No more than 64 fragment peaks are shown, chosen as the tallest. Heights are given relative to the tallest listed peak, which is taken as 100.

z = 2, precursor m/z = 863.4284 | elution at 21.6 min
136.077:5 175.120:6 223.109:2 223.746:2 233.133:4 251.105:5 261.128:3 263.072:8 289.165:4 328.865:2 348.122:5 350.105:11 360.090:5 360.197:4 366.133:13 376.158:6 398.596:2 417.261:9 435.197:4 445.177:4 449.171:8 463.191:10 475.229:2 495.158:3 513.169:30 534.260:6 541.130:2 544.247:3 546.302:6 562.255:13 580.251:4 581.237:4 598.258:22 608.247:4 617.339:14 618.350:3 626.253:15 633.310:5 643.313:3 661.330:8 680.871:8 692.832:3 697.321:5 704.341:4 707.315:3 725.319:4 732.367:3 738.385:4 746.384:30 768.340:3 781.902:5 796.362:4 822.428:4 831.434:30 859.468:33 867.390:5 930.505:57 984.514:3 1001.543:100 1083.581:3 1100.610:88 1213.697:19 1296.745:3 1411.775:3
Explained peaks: 136.077: imm. Y; 175.120: y1; 223.109: a2; 233.133: internal M[+15.9949]I-CO; 251.105: b2; 261.128: internal M[+15.9949]I; 263.072: internal DM[+15.9949]; 289.165: y2; 348.122: b3-H2O; 350.105: internal SDM[+15.9949]; 360.197: internal M[+15.9949]IV; 366.133: b3; 376.158: internal DM[+15.9949]I; 417.261: y3; 449.171: b4-CH4SO; 463.191: internal SDM[+15.9949]I; 475.229: internal DM[+15.9949]IV; 495.158: b4-H2O; 513.169: b4; 546.302: y4; 562.255: b5-CH4SO; 598.258: a5; 608.247: b5-H2O; 617.339: y5; 626.253: b5; 680.871: y12++; 707.315: b6-H2O; 725.319: b6; 738.385: y13++; 746.384: y6; 781.902: y14++; 796.362: b7; 831.434: precursor-CH4SO++; 859.468: y7; 867.390: b8; 930.505: y8; 984.514: y9-NH3; 1001.543: y9; 1083.581: y10-NH3; 1100.610: y10; 1213.697: y11
Best hit: YSDM[+15.9949]IVAAIQ[+0.9840]AEKNR (firm)
Modified residues: oxidation on M4 and deamidation on Q10 | Formula: C73H120N20O26S | Calculated monoisotopic mass: 1724.8403 Da | Precursor error: +1.1 ppm | Matched intensity: 88% | Cleavages seen: 14 of 14 | Protein match: Histone H1.0 (H1-0, P07305) | Location: 28-42 | Organism: Homo sapiens | Residues whose order the peaks leave open: none

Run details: The sample is from Homo sapiens. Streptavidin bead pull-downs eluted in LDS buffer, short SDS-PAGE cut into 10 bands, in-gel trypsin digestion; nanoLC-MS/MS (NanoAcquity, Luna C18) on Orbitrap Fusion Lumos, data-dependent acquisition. Digestion: trypsin. Spectra were acquired on Orbitrap Fusion Lumos.